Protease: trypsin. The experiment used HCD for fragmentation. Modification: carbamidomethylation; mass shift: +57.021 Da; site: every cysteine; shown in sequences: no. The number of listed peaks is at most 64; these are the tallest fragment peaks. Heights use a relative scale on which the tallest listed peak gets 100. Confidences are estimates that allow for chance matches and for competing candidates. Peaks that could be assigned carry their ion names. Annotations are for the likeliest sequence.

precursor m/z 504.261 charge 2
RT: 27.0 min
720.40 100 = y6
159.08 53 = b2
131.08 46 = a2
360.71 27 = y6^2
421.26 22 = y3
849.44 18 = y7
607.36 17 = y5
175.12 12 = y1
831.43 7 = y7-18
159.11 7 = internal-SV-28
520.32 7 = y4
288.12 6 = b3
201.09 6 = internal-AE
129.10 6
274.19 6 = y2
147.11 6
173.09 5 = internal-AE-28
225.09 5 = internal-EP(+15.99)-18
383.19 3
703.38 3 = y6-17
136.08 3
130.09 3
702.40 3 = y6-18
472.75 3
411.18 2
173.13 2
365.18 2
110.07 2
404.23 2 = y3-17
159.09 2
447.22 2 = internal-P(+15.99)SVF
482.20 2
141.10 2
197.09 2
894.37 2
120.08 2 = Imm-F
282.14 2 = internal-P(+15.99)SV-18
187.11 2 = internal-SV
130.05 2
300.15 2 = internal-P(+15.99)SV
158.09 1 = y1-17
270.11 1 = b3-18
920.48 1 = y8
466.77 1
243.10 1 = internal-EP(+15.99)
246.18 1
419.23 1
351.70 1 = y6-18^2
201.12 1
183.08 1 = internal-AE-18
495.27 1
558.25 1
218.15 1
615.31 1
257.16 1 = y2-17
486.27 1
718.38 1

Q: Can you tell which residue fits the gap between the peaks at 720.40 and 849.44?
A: Peak-to-peak difference 129.04; matches glutamate (E), residue mass 129.04.

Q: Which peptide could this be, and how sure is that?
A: SAEP(+15.99)SVFVR (confidence 0.90)

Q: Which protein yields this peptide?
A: Glutamate receptor 2 (GRIA2, P42262, Homo sapiens), residues 697 to 705; number of other genes with the same peptide: 3.

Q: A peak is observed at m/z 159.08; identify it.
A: The ion b2 accounts for m/z 159.08: the first 2 residues (SA), charge 1+.